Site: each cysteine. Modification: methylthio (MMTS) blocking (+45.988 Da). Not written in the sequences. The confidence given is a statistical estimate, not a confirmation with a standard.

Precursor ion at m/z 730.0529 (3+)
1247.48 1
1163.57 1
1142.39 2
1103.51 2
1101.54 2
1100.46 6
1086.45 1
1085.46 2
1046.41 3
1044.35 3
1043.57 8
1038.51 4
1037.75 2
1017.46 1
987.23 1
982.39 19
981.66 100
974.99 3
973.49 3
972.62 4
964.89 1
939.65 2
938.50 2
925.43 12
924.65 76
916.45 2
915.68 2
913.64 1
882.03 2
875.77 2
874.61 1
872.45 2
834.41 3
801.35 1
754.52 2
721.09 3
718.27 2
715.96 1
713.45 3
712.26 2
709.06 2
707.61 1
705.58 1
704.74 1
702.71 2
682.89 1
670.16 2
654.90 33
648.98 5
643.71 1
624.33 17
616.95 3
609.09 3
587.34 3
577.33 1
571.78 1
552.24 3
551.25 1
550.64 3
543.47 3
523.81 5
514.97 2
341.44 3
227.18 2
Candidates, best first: none found
Observed mass: 2187.137 Da

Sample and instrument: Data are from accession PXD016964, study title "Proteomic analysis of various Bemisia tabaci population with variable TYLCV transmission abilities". The sample originates from Bemisia tabaci. Recorded for this sample: material: whole adult insects; medium: cotton seedlings. Proteins were cut into peptides with trypsin. Data were collected on LTQ Orbitrap Velos. Fragment m/z values are accurate only to about 0.5.